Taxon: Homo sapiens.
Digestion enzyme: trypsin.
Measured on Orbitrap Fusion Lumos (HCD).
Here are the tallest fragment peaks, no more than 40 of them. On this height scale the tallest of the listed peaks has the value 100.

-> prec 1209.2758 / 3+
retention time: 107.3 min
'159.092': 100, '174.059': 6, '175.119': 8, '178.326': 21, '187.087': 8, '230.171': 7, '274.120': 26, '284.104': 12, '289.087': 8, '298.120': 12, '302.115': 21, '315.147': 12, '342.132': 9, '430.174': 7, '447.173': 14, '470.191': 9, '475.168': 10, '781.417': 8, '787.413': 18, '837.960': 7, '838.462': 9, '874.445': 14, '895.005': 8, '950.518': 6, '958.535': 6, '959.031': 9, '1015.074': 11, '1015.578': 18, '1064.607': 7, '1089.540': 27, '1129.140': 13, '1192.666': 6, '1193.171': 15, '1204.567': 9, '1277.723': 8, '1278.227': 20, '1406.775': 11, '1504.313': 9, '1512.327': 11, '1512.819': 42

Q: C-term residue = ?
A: It is arginine (R).

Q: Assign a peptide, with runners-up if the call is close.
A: [Acetyl]-MDWQPDEQGLQQVLQLLK[TMT6plex]DSQSPNTATQR 0.99

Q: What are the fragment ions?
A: 159.092: immonium W; 174.059: b(1)+; 175.119: y(1)+; 230.171: cleaved tag; 274.120: int. DW-CO; 289.087: b(2)+; 302.115: int. DW; 315.147: int. WQ; 342.132: int. PDE; 430.174: int. DWQ; 447.173: a(3)+; 470.191: int. QPDE; 475.168: b(3)+; 781.417: y(12)++; 787.413: y(7)+; 837.960: y(13)++; 838.462: y(13)++ 13C; 874.445: y(8)+; 958.535: y(15)++; 959.031: y(15)++ 13C; 1015.074: y(16)++; 1015.578: y(16)++ 13C; 1064.607: y(17)++; 1089.540: y(10)+; 1192.666: y(19)++; 1193.171: y(19)++ 13C; 1204.567: y(11)+; 1277.723: y(21)++; 1278.227: y(21)++ 13C; 1512.327: y(25)++

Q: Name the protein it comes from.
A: Transportin-2 (TNPO2, O14787), residues 1 to 29.